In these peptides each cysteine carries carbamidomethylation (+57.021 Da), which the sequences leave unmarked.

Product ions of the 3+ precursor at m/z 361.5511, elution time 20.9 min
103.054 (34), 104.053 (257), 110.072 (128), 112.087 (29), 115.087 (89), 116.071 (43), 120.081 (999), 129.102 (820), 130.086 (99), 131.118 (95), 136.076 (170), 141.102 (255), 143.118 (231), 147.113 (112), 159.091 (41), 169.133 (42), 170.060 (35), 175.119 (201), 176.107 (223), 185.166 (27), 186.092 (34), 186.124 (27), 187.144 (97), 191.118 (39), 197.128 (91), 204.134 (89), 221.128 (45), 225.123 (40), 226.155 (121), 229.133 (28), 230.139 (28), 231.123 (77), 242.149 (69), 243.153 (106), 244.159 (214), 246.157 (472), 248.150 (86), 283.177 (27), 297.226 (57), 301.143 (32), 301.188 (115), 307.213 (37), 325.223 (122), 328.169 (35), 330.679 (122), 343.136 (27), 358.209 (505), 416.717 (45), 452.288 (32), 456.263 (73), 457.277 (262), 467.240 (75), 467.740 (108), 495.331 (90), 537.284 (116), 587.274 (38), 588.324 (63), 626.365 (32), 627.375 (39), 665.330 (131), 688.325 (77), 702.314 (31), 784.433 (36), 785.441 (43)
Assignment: AVKPVMVGGPK (confident, 99%)
Modifications: none; Elemental formula: C49H87N13O12S; Matched intensity: 41%; Bonds covered: 6 of 10; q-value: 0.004
Fragment ions:
104.053 imm(M)
129.102 y1-H2O
130.086 y1-NH3
141.102 b3-H2O++
143.118 a2
147.113 y1
226.155 y2-H2O
283.177 y3-H2O
301.188 y3
325.223 VKP internal
328.169 PVM internal
358.209 y4
456.263 KPVM internal
457.277 y5
495.331 b5
588.324 y6
626.365 b6
784.433 y8

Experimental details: Species of origin: Oryza sativa. Conditions of this sample: material: etiolated seedlings; treatment: ethylene; dose: 10 μL/L; time: 8 h ethylene, 2-day-old seedlings; extract: GFP-Trap immunoprecipitation. Digestion of the proteins employed trypsin. Recorded on Q Exactive.